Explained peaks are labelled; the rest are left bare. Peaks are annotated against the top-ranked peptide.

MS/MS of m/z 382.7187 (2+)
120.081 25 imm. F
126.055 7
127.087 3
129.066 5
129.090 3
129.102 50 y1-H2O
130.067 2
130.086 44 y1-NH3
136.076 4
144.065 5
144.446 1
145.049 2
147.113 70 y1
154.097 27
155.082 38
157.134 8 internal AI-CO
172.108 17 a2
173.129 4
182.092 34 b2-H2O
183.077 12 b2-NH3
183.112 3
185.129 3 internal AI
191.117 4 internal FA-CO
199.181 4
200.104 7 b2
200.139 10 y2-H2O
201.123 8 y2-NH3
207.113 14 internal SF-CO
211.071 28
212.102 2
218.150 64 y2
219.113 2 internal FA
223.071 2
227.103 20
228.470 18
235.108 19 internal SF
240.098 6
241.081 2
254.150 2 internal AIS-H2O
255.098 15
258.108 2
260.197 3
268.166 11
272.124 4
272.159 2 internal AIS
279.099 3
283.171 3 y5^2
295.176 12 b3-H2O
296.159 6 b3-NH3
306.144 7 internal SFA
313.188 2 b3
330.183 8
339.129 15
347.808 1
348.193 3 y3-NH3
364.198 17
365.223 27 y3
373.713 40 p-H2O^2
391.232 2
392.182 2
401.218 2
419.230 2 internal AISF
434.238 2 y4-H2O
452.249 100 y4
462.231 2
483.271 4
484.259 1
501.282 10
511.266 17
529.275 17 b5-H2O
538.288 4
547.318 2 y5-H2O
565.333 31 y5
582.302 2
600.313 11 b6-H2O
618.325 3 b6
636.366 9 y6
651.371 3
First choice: QAISFAK
Est. probability: 99%
Chemical formula: C35H57N9O10; Share of listed intensity explained: 68%; Cleavages seen: 6 of 6; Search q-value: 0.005; Residues whose order the peaks leave open: none

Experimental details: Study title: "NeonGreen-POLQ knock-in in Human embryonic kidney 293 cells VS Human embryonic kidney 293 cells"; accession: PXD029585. Species of origin: Homo sapiens. Conditions of this sample: strain: HEK-293T; material: nuclear extract; extract: mNeonGreen-Trap immunoprecipitation. Enzyme used for proteolysis: trypsin. The fragmentation method was HCD, and the measurements were made on Orbitrap Exploris 480.